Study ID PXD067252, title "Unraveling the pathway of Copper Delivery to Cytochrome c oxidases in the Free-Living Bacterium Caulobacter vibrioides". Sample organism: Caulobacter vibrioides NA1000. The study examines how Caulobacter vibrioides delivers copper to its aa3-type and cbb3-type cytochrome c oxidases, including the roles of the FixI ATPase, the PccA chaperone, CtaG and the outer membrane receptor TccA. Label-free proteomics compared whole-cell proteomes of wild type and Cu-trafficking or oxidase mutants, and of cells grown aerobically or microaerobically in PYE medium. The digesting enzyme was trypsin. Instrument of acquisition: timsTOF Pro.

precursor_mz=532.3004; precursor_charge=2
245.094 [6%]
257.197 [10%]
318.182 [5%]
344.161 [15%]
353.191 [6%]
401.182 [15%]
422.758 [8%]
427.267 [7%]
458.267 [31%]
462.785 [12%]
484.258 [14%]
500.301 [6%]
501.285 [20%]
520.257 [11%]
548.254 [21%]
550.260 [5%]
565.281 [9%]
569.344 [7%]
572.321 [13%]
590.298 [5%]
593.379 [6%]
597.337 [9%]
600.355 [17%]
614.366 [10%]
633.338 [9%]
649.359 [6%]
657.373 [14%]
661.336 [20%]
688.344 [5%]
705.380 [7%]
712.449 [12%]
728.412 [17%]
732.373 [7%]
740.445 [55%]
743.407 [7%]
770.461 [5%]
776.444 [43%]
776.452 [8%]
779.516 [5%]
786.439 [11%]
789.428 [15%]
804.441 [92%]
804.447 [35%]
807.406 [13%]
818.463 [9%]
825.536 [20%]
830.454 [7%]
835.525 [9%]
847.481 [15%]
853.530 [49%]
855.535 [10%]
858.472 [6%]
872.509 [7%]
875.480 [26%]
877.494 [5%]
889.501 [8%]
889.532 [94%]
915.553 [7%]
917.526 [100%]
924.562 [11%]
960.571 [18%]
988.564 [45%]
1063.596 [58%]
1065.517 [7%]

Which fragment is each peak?
807.406 = y8, 257.197 = b2, 501.285 = b4, 600.355 = b5, 657.373 = b6, 804.441 = b7, 917.526 = b8, 988.564 = b9, 743.407 = y8-CH4SO, 484.258 = b4-NH3, 593.379 = b6-CH4SO, 740.445 = b7-CH4SO, 786.439 = b7-H2O, 853.530 = b8-CH4SO, 924.562 = b9-CH4SO, 776.444 = a7, 889.532 = a8, 960.571 = a9, 500.301 = precursor-CH4SO²⁺, 1063.596 = precursor, 318.182 = internal-GFI, 344.161 = internal-PM(ox)V, 401.182 = internal-PM(ox)VG, 548.254 = internal-PM(ox)VGF, 661.336 = internal-PM(ox)VGFI

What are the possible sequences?
KKPM(ox)VGFIAG
Certainty: 0.95